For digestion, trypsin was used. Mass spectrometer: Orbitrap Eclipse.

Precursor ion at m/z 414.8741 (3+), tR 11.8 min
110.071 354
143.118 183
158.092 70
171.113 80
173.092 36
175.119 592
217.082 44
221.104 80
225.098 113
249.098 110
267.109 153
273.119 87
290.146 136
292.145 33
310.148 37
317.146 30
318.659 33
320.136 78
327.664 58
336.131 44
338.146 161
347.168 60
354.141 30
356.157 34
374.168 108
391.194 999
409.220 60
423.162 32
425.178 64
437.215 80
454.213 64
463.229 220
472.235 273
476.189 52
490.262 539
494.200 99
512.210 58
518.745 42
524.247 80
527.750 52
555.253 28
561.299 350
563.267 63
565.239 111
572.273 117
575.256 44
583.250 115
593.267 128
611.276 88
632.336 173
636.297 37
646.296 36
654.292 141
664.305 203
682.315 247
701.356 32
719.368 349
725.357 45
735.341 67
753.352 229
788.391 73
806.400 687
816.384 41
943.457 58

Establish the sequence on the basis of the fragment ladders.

Converting the precursor at m/z 414.8741 (3+) to neutral mass gives 1241.600 Da.

y ions in order from the C-terminus, measured from water plus a proton (19.018):
y1 175.119: +156.101 = R
y2 290.146: +115.027 = D
y3 391.194: +101.048 = T
y4 490.262: +99.068 = V
y5 561.299: +71.037 = A
y6 632.336: +71.037 = A
y7 719.368: +87.032 = S
y8 806.400: +87.032 = S
y9 943.457: +137.057 = H
Remaining mass between the last y ion and MH+: 299.15 = a gap, perhaps L/I + W

From a start of one proton (1.007), the b ions read from the N-terminal end:
b2 171.113: +170.106 = a gap, perhaps A + V, or G + L/I
b4 437.215: +266.102 = a gap, perhaps E + H
b5 524.247: +87.032 = S
b6 611.276: +87.029 = S
b7 682.315: +71.039 = A
b8 753.352: +71.037 = A

b 171.113 plus y 943.457 differs from the neutral mass plus two protons by 129.05 = E

Reading, N- to C-terminus: {170.106}EHSSAAVTDR (unresolved stretches are given as masses).

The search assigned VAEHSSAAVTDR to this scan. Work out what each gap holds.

170.106 = VA (calculated 170.106)
Its calculated mass is 1241.600 Da, and the precursor gives 1241.600.

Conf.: 0.99
What each peak is:
mz,ion
110.071,Imm-H
143.118,a2
158.092,y1-NH3
171.113,b2
175.119,y1
217.082,TD internal
225.098,HS internal
249.098,EH-H2O internal
267.109,EH internal
273.119,y2-NH3
290.146,y2
317.146,SSAA internal
320.136,AEH-H2O internal
336.131,EHS-H2O internal
338.146,AEH internal
354.141,EHS internal
374.168,y3-NH3
391.194,y3
409.220,a4
425.178,AEHS internal
437.215,b4
463.229,y9-H2O^2
472.235,y9^2
490.262,y4
524.247,b5
527.750,y10-H2O^2
561.299,y5
563.267,y11-H2O^2
572.273,y11^2
593.267,b6-H2O
611.276,b6
632.336,y6
664.305,b7-H2O
682.315,b7
701.356,y7-H2O
719.368,y7
725.357,a8
735.341,b8-H2O
753.352,b8
788.391,y8-H2O
806.400,y8
943.457,y9